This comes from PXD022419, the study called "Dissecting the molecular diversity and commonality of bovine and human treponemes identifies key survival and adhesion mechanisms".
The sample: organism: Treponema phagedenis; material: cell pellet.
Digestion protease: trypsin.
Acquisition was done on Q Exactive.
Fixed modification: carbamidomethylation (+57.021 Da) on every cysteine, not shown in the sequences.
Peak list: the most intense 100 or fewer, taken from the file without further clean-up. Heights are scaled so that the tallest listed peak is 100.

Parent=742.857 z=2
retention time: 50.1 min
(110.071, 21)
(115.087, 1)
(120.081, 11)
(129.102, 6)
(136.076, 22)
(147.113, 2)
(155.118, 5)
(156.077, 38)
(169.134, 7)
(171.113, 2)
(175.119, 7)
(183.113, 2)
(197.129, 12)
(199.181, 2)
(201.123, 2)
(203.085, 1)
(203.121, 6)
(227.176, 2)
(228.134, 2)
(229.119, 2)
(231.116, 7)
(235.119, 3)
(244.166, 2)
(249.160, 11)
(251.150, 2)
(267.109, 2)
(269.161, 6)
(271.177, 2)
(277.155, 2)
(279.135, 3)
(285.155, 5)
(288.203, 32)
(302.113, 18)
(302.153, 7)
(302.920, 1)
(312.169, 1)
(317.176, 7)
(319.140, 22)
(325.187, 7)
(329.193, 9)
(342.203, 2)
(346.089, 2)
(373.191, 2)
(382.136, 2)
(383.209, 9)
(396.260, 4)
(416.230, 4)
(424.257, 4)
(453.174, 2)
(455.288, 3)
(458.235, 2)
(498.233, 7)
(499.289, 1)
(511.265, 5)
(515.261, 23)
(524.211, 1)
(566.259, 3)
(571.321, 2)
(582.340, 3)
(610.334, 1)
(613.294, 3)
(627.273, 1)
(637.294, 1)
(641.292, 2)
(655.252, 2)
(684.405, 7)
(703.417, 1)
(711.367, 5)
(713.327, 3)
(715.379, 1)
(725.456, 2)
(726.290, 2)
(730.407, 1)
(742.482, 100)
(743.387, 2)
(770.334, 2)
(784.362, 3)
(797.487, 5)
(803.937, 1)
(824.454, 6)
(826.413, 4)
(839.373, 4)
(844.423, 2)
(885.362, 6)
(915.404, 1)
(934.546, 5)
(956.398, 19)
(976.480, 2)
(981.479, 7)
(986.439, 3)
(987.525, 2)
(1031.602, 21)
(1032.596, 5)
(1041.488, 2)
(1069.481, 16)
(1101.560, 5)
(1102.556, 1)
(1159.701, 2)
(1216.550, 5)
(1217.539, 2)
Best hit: VMAMAHEDAIFLH
Match confidence: very high
Modified residues: none
Elemental formula: C66H101N17O18S2
Backbone bonds with an ion: 10 of 12
Source protein: Ornithine carbamoyltransferase (argI, A0A0B7GUI7)
Location: 259-271
Order not shown by the fragments: V1-M2, M4-A5
Fragment assignments:
  110.071 imm(H)
  120.081 imm(F)
  156.077 y1
  203.121 a2
  231.116 b2
  251.150 y2-18
  269.161 y2
  302.153 b3
  382.136 int. HED
  416.230 y3
  453.174 int. AHED
  613.294 a6
  641.292 b6
  715.379 y6
  770.334 b7
  826.413 y7-18
  844.423 y7
  885.362 b8
  956.398 b9
  981.479 y8
  1041.488 a10
  1069.481 b10
  1216.550 b11